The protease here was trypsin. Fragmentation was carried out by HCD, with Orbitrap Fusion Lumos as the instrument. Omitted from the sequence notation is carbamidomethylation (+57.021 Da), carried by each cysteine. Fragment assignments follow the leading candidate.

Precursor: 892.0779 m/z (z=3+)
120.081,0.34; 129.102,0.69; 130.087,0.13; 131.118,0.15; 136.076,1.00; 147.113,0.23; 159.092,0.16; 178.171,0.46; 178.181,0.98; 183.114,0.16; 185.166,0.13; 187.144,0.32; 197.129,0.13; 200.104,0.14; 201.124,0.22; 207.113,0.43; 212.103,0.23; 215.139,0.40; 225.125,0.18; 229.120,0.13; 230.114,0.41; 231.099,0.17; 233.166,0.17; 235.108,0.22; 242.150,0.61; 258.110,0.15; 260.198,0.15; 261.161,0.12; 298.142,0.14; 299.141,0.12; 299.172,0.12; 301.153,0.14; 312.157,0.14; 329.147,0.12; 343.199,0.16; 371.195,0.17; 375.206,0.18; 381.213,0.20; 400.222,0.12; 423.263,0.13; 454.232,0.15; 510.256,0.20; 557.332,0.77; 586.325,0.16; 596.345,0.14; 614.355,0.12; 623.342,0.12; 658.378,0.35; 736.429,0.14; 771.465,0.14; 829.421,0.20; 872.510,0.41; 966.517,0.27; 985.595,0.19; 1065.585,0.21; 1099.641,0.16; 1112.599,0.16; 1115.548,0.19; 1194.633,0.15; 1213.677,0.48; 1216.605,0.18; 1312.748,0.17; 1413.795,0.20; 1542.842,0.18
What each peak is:
120.08 immonium F
129.10 y1-H2O
130.09 y1-NH3
136.08 immonium Y
147.11 y1
159.09 immonium W
233.17 a2
260.20 y2
261.16 b2
375.21 b3
423.26 y3
586.33 y4
829.42 y6
1115.55 y9
1216.61 y10
Interpretation: IFNFGTDEYANDATSAQGWYYLK
Match probability: 90%
Error: +3.6 ppm
Share of listed intensity explained: 26%
Cleavages seen: 9 of 22
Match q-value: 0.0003
Likely co-fragmented peptide: AYYDDPNGTALTQAEVTELIEYAK, charge 3, m/z 892.44; its peaks: b2 235.11, y3 381.21, y4 510.26, y5 623.34, y6 736.43, y8 966.52, y9 1065.59, y10 1194.63